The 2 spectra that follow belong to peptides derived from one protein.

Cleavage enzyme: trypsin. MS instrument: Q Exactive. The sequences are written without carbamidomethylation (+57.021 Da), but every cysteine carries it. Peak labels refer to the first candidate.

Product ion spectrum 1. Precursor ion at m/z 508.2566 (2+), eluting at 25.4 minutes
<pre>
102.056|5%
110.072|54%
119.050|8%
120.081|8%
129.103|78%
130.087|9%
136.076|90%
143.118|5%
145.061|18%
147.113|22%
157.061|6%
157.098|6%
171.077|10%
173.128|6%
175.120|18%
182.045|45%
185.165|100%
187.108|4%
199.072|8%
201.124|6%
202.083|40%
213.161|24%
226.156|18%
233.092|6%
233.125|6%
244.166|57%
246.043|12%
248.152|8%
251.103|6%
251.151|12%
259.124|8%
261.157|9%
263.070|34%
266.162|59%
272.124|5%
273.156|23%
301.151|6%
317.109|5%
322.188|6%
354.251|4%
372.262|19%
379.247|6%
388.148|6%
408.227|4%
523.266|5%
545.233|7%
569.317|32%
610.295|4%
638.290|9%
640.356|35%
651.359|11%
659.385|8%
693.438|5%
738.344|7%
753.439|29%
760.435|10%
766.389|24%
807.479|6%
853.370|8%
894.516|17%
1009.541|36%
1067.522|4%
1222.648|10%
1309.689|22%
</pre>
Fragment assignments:
y_1 +R	175.120
y_5	569.317
y_6 +A	640.356
y_7 +L	753.439
b_2 +DM[Oxidation]	263.070
b_2-CH4SO	199.072
imm(H)	110.072
Proposed sequence: DM[Oxidation]LAGSLHR
Chance of being right: 0.98
Likely co-fragmented peptide: VLSGGVDSNALHKPK, 3+, precursor 507.95. Ions: y_1 147.113, b_2 213.161, y_2 244.166, y_3 372.262, y_6 693.438, y_8 894.516, y_9 1009.541, y_13 1309.689

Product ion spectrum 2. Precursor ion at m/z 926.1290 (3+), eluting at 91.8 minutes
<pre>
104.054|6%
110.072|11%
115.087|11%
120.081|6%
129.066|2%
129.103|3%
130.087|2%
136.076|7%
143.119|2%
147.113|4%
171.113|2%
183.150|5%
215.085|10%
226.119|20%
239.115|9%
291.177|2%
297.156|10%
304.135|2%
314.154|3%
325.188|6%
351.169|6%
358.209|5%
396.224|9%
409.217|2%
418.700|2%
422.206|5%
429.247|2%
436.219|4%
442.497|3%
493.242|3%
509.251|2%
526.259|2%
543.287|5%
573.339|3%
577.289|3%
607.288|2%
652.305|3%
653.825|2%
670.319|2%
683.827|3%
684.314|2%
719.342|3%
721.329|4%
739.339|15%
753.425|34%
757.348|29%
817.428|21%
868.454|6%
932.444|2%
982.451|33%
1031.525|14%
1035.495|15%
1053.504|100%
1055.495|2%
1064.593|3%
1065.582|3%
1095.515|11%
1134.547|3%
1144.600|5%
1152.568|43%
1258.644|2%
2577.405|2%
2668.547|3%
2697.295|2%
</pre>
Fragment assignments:
y_1 +K	147.113
y_3 +GM[Oxidation]	351.169
y_4 +A	422.206
y_5 +A	493.242
y_6 +N	607.288
y_8 +PL	817.428
y_8²⁺	409.217
y_9 +D	932.444
y_10 +Y	1095.515
b_2 +HT	239.115
b_5 +ISS	526.259
b_7 +GS	670.319
b_8 +S	757.348
b_10 +PQ	982.451
b_11 +A	1053.504
b_12 +V	1152.568
y_1-H2O	129.103
y_1-NH3	130.087
y_4-CH4SO	358.209
y_5-CH4SO	429.247
y_6-CH4SO	543.287
y_8-CH4SO	753.425
y_9-CH4SO	868.454
y_11-CH4SO	1144.600
b_7-H2O	652.305
b_8-H2O	739.339
b_9-H2O²⁺	418.700
b_11-H2O	1035.495
b_12-H2O	1134.547
b_14-H2O²⁺	683.827
b_14-NH3²⁺	684.314
b_15-H2O²⁺	719.342
internal AG	129.066
internal AV-CO	143.119
internal AV	171.113
internal PQ	226.119
internal PQA	297.156
internal MTA	304.135
internal PLN	325.188
internal PQAV	396.224
imm(M)	104.054
imm(H)	110.072
imm(Y)	136.076
Proposed sequence: HTISSGSSPQAVMTALIYDPLNAAGM[Oxidation]K
Chance of being right: 0.99

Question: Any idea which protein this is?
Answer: DUF5940 domain-containing protein (HMPREF9195_01244, A0AA87TGM3, Treponema medium).

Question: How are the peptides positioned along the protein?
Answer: HTISSGSSPQAVMTALIYDPLNAAGMK (335-361), DMLAGSLHR (441-449).

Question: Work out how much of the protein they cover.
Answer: A total of 36 of 516 residues (7%).